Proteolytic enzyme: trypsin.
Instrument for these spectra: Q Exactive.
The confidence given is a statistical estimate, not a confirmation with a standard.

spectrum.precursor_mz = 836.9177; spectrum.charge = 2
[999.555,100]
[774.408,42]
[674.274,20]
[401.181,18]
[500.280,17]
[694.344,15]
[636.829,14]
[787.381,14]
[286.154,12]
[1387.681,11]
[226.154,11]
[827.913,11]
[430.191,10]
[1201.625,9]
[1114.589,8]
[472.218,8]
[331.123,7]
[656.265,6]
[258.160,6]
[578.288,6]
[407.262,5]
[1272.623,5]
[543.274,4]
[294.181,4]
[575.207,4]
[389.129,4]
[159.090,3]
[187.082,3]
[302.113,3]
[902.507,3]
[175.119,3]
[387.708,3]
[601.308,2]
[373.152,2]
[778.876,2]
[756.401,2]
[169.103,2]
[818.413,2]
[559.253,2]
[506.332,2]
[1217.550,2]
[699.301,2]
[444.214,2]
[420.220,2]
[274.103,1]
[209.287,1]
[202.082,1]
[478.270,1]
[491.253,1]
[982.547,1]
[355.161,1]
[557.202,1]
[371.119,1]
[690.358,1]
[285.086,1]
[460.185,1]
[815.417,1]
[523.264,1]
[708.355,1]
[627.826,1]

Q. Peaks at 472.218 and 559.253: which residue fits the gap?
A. The gap amounts to 87.035; the matching residue is serine (S) at residue mass 87.032.

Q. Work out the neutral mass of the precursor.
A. M = (m/z − 1.00728) × 2 = 1671.821 Da.

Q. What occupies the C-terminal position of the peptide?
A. R, arginine.

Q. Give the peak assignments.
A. 175.119 = y1; 420.220 = y4; 491.253 = y5; 578.288 = y6; 774.408 = y8; 387.708 = y8²⁺; 902.507 = y9; 999.555 = y10; 500.280 = y10²⁺; 1114.589 = y11; 1201.625 = y12; 601.308 = y12²⁺; 636.829 = y13²⁺; 1387.681 = y14; 694.344 = y14²⁺; 787.381 = y15²⁺; 286.154 = b2; 401.181 = b3; 472.218 = b4; 559.253 = b5; 674.274 = b6; 756.401 = y8-H2O; 627.826 = y13-H2O²⁺; 778.876 = y15-NH3²⁺; 656.265 = b6-H2O; 258.160 = a2; 827.913 = precursor-H2O²⁺; 226.154 = internal-PK; 274.103 = internal-DAS; 302.113 = internal-WD; 373.152 = internal-WDA; 389.129 = internal-DASD; 460.185 = internal-WDAS; 159.090 = immonium W

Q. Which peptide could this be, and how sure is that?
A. VWDASDPKPVSASSAR
Certainty: very high

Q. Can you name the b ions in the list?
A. b2, b3, b4, b5 and b6.

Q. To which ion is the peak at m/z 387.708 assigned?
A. m/z 387.708 corresponds to y8²⁺, i.e. the last 8 residues (PVSASSAR), charge 2+.

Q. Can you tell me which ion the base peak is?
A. Peak at m/z 999.555, assigned y10: the last 10 residues (PKPVSASSAR), charge 1+.